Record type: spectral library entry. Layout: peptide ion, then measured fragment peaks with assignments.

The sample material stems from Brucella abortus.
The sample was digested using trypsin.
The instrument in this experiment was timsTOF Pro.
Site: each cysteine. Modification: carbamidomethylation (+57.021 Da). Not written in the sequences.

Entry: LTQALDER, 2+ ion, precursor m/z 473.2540
212.101|0.043
214.114|0.041
301.150|0.048 <int. TQA>
304.160|0.426 <y2>
313.187|0.051 <int. QAL>
319.112|0.058
325.186|0.133 <b3-H2O>
356.166|0.039
357.186|0.606 <y6-H2O++>
357.679|0.052 <y6-NH3++>
361.195|0.027
367.127|0.030
369.229|0.039
374.194|0.033
377.672|0.030
384.144|0.038
396.233|0.030
402.156|0.031
403.227|0.029
407.189|0.027
410.204|0.069
411.164|0.027
411.200|0.033
415.240|0.030
418.171|0.028
419.190|0.205 <y3>
419.776|0.038
428.211|0.044 <int. QALD>
433.724|0.040
442.747|0.049
451.197|0.029
453.248|0.034
467.929|0.027
469.242|0.027
476.280|0.051
485.269|0.030
499.737|0.042
513.236|0.033
516.251|0.040
517.269|0.029
529.274|0.035
532.273|0.426 <y4>
540.256|0.034
558.262|0.045
566.254|0.064
582.797|0.029
603.312|0.733 <y5>
605.312|0.140
635.289|0.104
636.847|0.035
645.363|0.033
655.321|0.035
673.402|0.036
714.342|0.359 <y6-NH3>
731.369|1.000 <y6>
731.403|0.030
756.375|0.029
797.391|0.055
805.383|0.032
815.388|0.038 <y7-NH3>
832.375|0.052
832.417|0.385 <y7>
842.397|0.113
857.348|0.031
Confidence: confident, 99%

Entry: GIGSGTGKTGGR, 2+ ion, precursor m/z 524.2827
228.140|0.064
270.147|0.039
303.862|0.073
315.164|0.048 <b4>
319.146|0.050
326.180|0.036
338.690|0.044 <y7++>
373.606|0.017
390.212|0.290 <y4>
422.323|0.057
423.799|0.067
430.725|0.066
438.204|0.063
439.230|0.779 <y10++>
442.801|0.069
453.805|0.062
467.220|0.053
468.217|0.064
469.167|0.047
471.430|0.115
486.240|0.073
486.763|0.053 <y11-H2O++>
488.249|0.044
497.764|0.093
507.266|0.048
507.898|0.014
508.080|0.017
512.254|0.043 <b7-H2O>
514.769|0.069
515.014|0.017
515.275|0.129 <precursor-H2O++>
518.199|0.016
526.767|0.037
541.272|0.033
575.322|0.268 <y6>
598.328|0.017
601.323|0.062
604.266|0.041
658.381|0.067
660.997|0.016
676.380|0.105 <y7>
678.376|0.068
703.335|0.081
723.357|0.085
726.307|0.033
733.370|0.044
733.395|0.463 <y8>
742.395|0.029
803.414|0.045 <y9-NH3>
820.432|0.264 <y9>
824.748|0.014
847.431|0.054
859.448|0.073 <y10-H2O>
860.425|0.075 <y10-NH3>
877.411|0.041
877.453|1.000 <y10>
879.429|0.043
906.453|0.035
Confidence: confident, 99%

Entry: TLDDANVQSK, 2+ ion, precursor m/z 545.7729
258.182|0.024
285.154|0.023 <int. ANV>
301.119|0.019
302.098|0.029 <int. DDA>
314.125|0.037
315.159|0.034
330.096|0.019
330.168|0.046 <b3>
342.182|0.024
344.140|0.037
344.188|0.035
344.197|0.027 <y3-H2O>
345.172|0.166 <y3-NH3>
356.542|0.034
358.183|0.043
362.201|0.074 <y3>
370.125|0.027
371.118|0.023
382.163|0.022
383.158|0.021
400.178|0.024
407.148|0.031
415.175|0.036
416.141|0.124 <int. DDAN>
417.241|0.053
427.180|0.025 <b4-H2O>
439.711|0.025
461.270|0.123 <y4>
480.210|0.021
489.240|0.026
493.252|0.022
495.754|0.059
497.234|0.022
498.218|0.048 <b5-H2O>
515.210|0.080
517.223|0.019
536.768|0.026 <precursor-H2O++>
541.255|0.049
565.213|0.022
566.241|0.019
575.317|0.028 <y5>
576.328|0.022
582.216|0.024
583.279|0.028
644.209|0.021
646.358|0.135 <y6>
648.357|0.028
650.260|0.021
684.286|0.022
710.349|0.020
712.302|0.036 <b7-NH3>
713.285|0.028
730.302|0.023
761.378|0.219 <y7>
769.347|0.021
843.430|0.020
858.385|0.085 <y8-H2O>
860.375|0.034
860.409|0.024
876.380|0.040
876.405|1.000 <y8>
876.445|0.083
886.390|0.040
989.490|0.045 <y9>
Confidence: confident, 99%

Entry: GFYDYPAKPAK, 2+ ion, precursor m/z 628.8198
211.099|0.040
218.151|0.049 <y2>
252.104|0.040
261.119|0.055
279.182|0.028
288.119|0.040
295.145|0.028
297.191|0.081 <y3-H2O>
306.196|0.066 <y6++>
315.195|0.103
315.205|0.142 <y3>
323.139|0.046
333.161|0.036
335.170|0.047
353.145|0.051
368.159|0.039 <b3>
369.159|0.078
381.149|0.042
398.225|0.037
417.217|0.044
426.162|0.051
441.719|0.069
442.165|0.034 <int. YDY>
443.294|0.046 <y4>
445.748|0.058
460.259|0.052 <int. YPAK>
471.193|0.048
483.189|0.089 <b4>
485.786|0.057
494.174|0.030
506.112|0.040
514.332|0.064 <y5>
521.250|0.043
527.290|0.051
528.276|0.045
529.769|0.039
534.262|0.043
537.271|0.052
572.786|0.058
596.834|0.040
597.314|0.044
600.243|0.040
601.311|0.046
610.252|0.034
611.390|0.978 <y6>
618.254|0.084
619.822|0.059 <precursor-H2O++>
620.816|0.046
621.320|0.059
646.357|0.028
651.278|0.034
681.381|0.040
728.364|0.028
739.352|0.036
744.415|0.034
761.383|0.040
774.451|0.314 <y7>
804.419|0.040
889.477|0.096 <y8>
890.476|0.190
984.976|0.041
1052.546|0.083 <y9>
1110.526|0.040 <b10>
1256.637|1.000 <precursor>
Confidence: confident, 99%

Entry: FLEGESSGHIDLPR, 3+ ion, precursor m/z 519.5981
233.162|0.136 <a2>
263.140|0.146
264.142|0.146
272.173|0.111 <y2>
346.177|0.090
369.153|0.141 <int. SSGH>
371.176|0.085
381.173|0.181
385.128|0.166
385.254|0.241 <y3>
397.113|0.101
401.175|0.136
420.217|0.113
436.681|0.083
436.744|0.158
442.717|0.146
442.794|0.133
443.804|0.103
447.679|0.075
447.770|0.078
448.242|0.123
449.077|0.085
453.198|0.121
472.335|0.146
482.945|0.173
486.295|0.121
489.818|0.183
501.282|0.078
510.263|0.138
548.250|0.083
555.202|0.173
556.774|0.123
562.295|0.098
565.273|0.098
584.295|0.198 <y11++>
613.384|0.324
623.352|0.111
632.283|0.128
632.327|0.075
639.804|0.221 <y12-H2O++>
647.309|0.274
658.357|0.121
664.327|0.131
676.311|0.126
684.257|0.090
705.361|0.090 <y13++>
706.034|0.078
745.401|0.113
747.369|0.188
750.424|0.080 <y6>
752.443|0.138
761.369|0.093
775.412|0.382
779.364|0.430
781.305|0.095
797.343|0.111
807.441|0.304 <y7>
841.408|0.153
894.502|0.103
895.482|0.085
897.483|0.148
1025.465|0.111
1029.546|0.075
1296.615|1.000 <y12>
Confidence: confident, 99%